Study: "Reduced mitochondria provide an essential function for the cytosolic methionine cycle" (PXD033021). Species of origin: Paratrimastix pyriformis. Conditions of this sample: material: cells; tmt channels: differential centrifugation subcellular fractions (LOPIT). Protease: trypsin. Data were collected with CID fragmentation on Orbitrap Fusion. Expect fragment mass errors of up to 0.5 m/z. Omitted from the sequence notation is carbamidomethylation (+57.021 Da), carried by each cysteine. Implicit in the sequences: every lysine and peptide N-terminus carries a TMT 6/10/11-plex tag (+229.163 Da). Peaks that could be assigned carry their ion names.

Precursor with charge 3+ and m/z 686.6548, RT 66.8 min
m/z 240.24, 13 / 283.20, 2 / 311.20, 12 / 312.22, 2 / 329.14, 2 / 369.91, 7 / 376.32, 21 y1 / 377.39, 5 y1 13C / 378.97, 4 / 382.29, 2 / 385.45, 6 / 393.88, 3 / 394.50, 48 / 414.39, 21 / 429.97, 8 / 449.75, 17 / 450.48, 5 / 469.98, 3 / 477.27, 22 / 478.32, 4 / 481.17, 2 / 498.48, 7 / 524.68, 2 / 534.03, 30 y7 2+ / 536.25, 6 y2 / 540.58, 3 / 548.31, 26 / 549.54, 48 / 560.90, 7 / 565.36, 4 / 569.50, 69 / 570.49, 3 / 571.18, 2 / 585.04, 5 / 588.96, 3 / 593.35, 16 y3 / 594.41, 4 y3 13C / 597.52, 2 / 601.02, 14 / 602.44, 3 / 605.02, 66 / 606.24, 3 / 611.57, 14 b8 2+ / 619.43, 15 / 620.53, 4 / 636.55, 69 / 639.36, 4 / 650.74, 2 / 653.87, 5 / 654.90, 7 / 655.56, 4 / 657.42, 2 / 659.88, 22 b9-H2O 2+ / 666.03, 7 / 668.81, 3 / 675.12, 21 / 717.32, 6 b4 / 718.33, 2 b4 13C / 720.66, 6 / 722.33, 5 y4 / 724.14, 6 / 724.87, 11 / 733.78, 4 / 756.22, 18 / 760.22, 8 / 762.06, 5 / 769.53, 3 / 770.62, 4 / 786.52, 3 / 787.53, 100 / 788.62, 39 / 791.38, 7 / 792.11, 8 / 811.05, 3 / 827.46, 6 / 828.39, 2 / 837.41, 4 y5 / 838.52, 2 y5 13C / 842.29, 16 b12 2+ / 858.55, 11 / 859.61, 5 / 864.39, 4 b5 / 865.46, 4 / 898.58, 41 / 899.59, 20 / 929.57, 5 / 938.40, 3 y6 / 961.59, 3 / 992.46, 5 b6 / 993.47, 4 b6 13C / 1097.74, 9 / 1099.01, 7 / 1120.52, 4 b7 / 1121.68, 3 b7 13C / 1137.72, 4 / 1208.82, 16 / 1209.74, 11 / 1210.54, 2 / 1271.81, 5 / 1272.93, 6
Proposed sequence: NEDEFQQTDEGCK (90%)
Mods: only the fixed ones
Calculated mass: 2056.9413 Da
Precursor mass error: +0.6 ppm
Explained intensity: 15%
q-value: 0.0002
Protein match: Cilia- and flagella-associated protein 57 (PAPYR_6134, A0ABQ8UFZ9)
Location: 602-614
Species: Paratrimastix pyriformis
Observed mass: 2056.943 Da
Order taken from the database: N1-E4